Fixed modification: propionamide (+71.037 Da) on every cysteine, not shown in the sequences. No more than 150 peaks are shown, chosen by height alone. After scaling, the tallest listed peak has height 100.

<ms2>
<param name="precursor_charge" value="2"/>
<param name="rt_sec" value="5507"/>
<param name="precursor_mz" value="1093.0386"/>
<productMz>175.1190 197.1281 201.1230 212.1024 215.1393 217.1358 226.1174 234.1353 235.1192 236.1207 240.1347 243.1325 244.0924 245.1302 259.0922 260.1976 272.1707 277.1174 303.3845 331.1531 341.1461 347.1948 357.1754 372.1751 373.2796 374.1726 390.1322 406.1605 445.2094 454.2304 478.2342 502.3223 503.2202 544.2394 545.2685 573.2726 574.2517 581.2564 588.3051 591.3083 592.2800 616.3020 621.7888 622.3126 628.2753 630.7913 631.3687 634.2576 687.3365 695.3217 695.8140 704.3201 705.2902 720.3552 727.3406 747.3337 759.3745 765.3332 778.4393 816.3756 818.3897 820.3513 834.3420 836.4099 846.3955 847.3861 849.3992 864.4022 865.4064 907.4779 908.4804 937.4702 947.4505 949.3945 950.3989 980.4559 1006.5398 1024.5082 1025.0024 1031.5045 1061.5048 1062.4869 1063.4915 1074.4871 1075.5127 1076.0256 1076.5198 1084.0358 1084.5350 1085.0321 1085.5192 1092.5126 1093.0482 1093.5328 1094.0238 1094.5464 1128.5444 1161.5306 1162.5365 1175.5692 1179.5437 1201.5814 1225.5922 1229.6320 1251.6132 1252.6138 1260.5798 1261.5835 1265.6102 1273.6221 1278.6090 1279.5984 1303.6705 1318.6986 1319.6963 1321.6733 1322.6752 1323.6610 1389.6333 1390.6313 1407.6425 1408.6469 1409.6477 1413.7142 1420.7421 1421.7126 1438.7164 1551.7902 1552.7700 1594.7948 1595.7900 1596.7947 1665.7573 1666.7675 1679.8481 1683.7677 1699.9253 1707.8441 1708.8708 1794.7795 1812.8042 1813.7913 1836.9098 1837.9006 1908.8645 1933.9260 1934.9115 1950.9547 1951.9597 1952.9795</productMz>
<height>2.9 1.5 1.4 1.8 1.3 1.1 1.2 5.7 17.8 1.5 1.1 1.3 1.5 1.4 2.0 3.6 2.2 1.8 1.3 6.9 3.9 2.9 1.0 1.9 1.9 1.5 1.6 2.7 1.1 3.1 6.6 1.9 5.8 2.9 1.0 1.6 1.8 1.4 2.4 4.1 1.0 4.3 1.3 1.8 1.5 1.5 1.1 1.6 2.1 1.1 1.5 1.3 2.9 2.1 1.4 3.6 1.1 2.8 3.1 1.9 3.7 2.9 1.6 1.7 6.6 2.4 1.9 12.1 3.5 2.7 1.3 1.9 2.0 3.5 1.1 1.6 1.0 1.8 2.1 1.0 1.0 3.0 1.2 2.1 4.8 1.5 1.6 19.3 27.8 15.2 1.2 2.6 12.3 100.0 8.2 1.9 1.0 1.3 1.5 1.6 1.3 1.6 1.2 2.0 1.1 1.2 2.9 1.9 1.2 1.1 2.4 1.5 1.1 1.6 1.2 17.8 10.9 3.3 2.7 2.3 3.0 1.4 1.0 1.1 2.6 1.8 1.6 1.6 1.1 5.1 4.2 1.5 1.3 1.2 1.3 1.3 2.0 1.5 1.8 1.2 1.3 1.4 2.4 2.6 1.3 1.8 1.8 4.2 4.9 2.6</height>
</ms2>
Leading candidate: HPNEICVPMSVEFEELLK [99%]
Modifications: only the fixed ones
Formula: C97H153N23O30S2
Mass error: +1.4 ppm
Intensity explained: 51%
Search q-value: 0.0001
From protein: Splicing factor 3A subunit 3 (SF3A3, Q12874)
Protein positions: 98-115
Taxon: Homo sapiens
Neutral mass: 2184.063 Da
Ion assignments:
260.1976	y(2)
373.2796	y(3)
502.3223	y(4)
631.3687	y(5)
778.4393	y(6)
907.4779	y(7)
1006.5398	y(8)
1321.6733	y(11)
1420.7421	y(12)
1594.7948	y(13)
1707.8441	y(14)
1836.9098	y(15)
1950.9547	y(16)
1024.5082	y(17) 2+
235.1192	b(2)
765.3332	b(6)
864.4022	b(7)
1179.5437	b(10)
1278.6090	b(11)
1407.6425	b(12)
704.3201	b(12) 2+
1683.7677	b(14)
1812.8042	b(15)
1303.6705	y(11)-H2O
1933.9260	y(16)-NH3
331.1531	b(3)-H2O
573.2726	b(5)-H2O
574.2517	b(5)-NH3
747.3337	b(6)-H2O
846.3955	b(7)-H2O
847.3861	b(7)-NH3
1074.4871	b(9)-H2O
1161.5306	b(10)-H2O
581.2564	b(10)-H2O 2+
1260.5798	b(11)-H2O
630.7913	b(11)-H2O 2+
1389.6333	b(12)-H2O
695.3217	b(12)-H2O 2+
695.8140	b(12)-NH3 2+
1665.7573	b(14)-H2O
1794.7795	b(15)-H2O
1908.8645	b(16)-NH3
836.4099	a(7)
1084.0358	parent-H2O 2+
197.1281	internal-VP
212.1024	internal-PN
215.1393	internal-EI-CO
243.1325	internal-EI
244.0924	internal-NE
259.0922	internal-EE
277.1174	internal-EF
341.1461	internal-PNE
357.1754	internal-NEI
372.1751	internal-EEL
406.1605	internal-EFE
454.2304	internal-PNEI
628.2753	internal-PNEIC
727.3406	internal-PNEICV
236.1207	b(2) isotope
865.4064	b(7) isotope
908.4804	y(7) isotope
1025.0024	y(17) 2+ isotope
1084.5350	parent-H2O 2+ isotope
1085.0321	parent-H2O 2+ 2nd isotope
1162.5365	b(10)-H2O isotope
1261.5835	b(11)-H2O isotope
1322.6752	y(11) isotope
1390.6313	b(12)-H2O isotope
1408.6469	b(12) isotope
1409.6477	b(12) 2nd isotope
1595.7900	y(13) isotope
1596.7947	y(13) 2nd isotope
1666.7675	b(14)-H2O isotope
1837.9006	y(15) isotope
1951.9597	y(16) isotope
1952.9795	y(16) 2nd isotope

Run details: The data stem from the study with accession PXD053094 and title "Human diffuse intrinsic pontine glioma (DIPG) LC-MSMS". The sample material stems from Homo sapiens. Recorded for this sample: material: anti-Flag immunoprecipitate from whole-cell lysate; extract: Flag affinity pull-down, SDS-PAGE gel bands. The peptides come from proteins digested with trypsin. Instrument: Q Exactive HF; fragmentation: HCD.